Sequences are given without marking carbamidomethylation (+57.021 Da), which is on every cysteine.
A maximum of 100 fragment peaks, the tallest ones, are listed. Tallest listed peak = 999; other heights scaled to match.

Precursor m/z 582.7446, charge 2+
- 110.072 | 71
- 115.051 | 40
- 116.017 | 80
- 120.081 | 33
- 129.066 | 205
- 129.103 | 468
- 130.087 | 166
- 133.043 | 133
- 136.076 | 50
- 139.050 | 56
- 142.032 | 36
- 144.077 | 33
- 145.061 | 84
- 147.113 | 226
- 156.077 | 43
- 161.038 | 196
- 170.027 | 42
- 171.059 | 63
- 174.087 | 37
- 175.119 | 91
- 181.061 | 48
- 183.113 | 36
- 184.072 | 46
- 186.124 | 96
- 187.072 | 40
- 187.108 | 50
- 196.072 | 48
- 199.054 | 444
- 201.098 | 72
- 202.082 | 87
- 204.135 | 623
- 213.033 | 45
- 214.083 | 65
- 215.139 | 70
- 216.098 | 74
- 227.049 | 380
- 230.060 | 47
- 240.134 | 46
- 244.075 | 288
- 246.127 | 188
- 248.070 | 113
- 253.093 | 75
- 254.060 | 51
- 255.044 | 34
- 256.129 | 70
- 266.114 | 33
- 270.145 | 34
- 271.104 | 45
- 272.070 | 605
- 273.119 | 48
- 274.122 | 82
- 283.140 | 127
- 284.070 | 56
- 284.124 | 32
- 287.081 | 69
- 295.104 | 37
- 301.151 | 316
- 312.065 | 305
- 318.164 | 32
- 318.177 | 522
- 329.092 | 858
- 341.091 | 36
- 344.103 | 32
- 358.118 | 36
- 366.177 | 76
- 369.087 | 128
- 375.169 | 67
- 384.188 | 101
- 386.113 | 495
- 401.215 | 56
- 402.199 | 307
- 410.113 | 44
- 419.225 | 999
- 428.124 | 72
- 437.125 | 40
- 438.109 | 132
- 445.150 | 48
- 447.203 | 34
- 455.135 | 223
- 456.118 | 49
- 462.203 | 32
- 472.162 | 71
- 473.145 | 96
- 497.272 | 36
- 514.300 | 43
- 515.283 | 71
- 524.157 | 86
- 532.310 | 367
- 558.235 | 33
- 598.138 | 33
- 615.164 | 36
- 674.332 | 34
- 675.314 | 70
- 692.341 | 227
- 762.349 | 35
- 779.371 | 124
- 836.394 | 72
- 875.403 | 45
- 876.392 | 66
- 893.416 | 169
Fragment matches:
* 147.113 = y1 +K
* 204.135 = y2 +G
* 318.177 = y3 +N
* 419.225 = y4 +T
* 532.310 = y5 +I
* 692.341 = y6 +C
* 779.371 = y7 +S
* 836.394 = y8 +G
* 893.416 = y9 +G
* 272.070 = b2 +CQ(-17.03)
* 329.092 = b3 +G
* 386.113 = b4 +G
* 473.145 = b5 +S
* 129.103 = y1-H2O
* 130.087 = y1-NH3
* 186.124 = y2-H2O
* 187.108 = y2-NH3
* 301.151 = y3-NH3
* 401.215 = y4-H2O
* 402.199 = y4-NH3
* 514.300 = y5-H2O
* 515.283 = y5-NH3
* 674.332 = y6-H2O
* 675.314 = y6-NH3
* 762.349 = y7-NH3
* 875.403 = y9-H2O
* 876.392 = y9-NH3
* 254.060 = b2-H2O
* 255.044 = b2-NH3
* 312.065 = b3-NH3
* 369.087 = b4-NH3
* 455.135 = b5-H2O
* 456.118 = b5-NH3
* 615.164 = b6-H2O
* 133.043 = a1
* 244.075 = a2
* 358.118 = a4
* 445.150 = a5
* 115.051 = int. GG
* 145.061 = int. GS
* 184.072 = int. GGS-H2O
* 202.082 = int. GGS
* 215.139 = int. IT
* 216.098 = int. TN
* 230.060 = int. SC-H2O
* 246.127 = int. CI-CO
* 248.070 = int. SC
* 273.119 = int. TNG
* 274.122 = int. CI
* 375.169 = int. CIT
* 462.203 = int. SCIT
Sequences that fit: {"CQ(-17.03)GGSCITNGK": "probable"}
Molecular formula: C44H73N15O18S2; Theoretical neutral mass: 1163.4699 Da; Mass error: +4.0 ppm; Share of listed intensity explained: 72%; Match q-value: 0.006; Organism: Mus musculus; Precursor neutral mass: 1163.475 Da; Order not fixed by the main ion series: C1-Q2

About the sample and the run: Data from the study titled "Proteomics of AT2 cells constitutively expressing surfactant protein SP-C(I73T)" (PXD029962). The sample analysed here came from Mus musculus. Experimental condition: strain: C57BL/6J; material: isolated lung alveolar type 2 cells; genotype: wild type (WT/CreERT). The sample was digested using trypsin. Mass spectrometer: Q Exactive HF. Fragmentation method: HCD.